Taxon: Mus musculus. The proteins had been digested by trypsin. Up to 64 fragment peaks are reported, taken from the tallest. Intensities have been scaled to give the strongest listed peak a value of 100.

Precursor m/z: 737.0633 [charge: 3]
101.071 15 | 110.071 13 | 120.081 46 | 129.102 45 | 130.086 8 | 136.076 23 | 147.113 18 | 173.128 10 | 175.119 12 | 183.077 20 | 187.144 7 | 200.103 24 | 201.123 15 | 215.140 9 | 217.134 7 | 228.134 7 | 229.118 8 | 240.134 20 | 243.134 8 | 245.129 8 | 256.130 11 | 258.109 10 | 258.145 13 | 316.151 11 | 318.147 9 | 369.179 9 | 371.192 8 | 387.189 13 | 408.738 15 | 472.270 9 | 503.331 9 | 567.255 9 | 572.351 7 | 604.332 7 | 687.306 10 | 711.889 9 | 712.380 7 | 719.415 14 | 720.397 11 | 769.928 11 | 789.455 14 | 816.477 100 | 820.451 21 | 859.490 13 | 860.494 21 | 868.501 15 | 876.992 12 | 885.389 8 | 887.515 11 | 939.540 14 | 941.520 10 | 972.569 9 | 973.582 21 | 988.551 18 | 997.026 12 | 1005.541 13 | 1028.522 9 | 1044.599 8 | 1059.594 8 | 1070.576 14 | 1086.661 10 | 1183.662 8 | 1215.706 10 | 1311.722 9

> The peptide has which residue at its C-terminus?
That is lysine (K).

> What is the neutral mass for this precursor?
2208.168 Da. Working: subtract the proton mass 1.00728 from the m/z, then multiply by 3.

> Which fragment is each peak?
y1 +K 147.113
y4 +SIR 503.331
y7 +HLD 868.501
y8 +A 939.540
y9 +M 1070.576
y10 +L 1183.662
y11 +Q 1311.722
y12^2 +Q 720.397
y13^2 +V 769.928
y14^2 +T 820.451
y15^2 +I 876.992
y16^2 +E 941.520
y17^2 +Q 1005.541
b2 +AQ 200.103
y1-H2O 129.102
y1-NH3 130.086
y17-NH3^2 997.026
b2-NH3 183.077
int(LDS) 316.151
int(QEI) 371.192
immonium Q 101.071
immonium H 110.071

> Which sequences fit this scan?
AQQEITVQQLMAHLDSIRK [99%]
Likely co-fragmented peptide: EKEILAAIAADLSK (2+, m/z 736.42): b2 258.145, b3 387.189, y6 604.332, y9 859.490, y10 972.569